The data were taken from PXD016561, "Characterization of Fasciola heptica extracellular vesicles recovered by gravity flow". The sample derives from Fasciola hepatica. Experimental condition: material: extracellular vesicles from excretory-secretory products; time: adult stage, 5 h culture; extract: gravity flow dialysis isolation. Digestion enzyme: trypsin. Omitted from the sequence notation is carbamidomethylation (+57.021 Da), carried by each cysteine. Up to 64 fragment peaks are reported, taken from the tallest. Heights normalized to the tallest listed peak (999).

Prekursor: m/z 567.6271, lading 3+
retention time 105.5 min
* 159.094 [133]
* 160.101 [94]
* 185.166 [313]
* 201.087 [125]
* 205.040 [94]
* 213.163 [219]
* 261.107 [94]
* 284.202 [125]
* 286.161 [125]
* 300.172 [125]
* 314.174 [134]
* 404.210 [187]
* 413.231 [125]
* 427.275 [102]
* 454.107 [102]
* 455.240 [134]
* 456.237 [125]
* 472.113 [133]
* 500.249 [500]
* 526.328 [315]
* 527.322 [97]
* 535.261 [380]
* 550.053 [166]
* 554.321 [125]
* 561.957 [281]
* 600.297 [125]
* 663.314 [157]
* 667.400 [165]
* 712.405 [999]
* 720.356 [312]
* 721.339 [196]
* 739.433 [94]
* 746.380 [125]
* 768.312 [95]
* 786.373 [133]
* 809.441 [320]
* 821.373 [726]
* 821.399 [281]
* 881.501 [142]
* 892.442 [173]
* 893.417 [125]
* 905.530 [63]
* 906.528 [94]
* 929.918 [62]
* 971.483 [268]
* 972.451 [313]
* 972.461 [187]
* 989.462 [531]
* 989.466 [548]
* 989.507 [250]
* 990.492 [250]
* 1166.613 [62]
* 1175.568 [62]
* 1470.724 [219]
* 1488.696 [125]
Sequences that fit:
1. VLAELWPATGQMEAGK	0.99
Mods: none | Formula: C76H121N19O23S | Monoisotopic mass: 1699.8603 Da | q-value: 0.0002 | Observed mass: 1699.859 Da | Order not shown by the fragments: V1-L2, E4-L5, T9-G10, E13-K16
Peak identities: 404.210: y4, 535.261: y5, 663.314: y6, 821.373: y8, 989.466: y10, 1175.568: y11, 1488.696: y14, 213.163: b2, 284.202: b3, 526.328: b5, 712.405: b6, 809.441: b7, 1166.613: b11, 972.451: y10-17, 1470.724: y14-18, 185.166: a2, 561.957: prec-17^3, 201.087: int. AE, 300.172: int. LW, 500.249: int. AELW, 159.094: Imm-W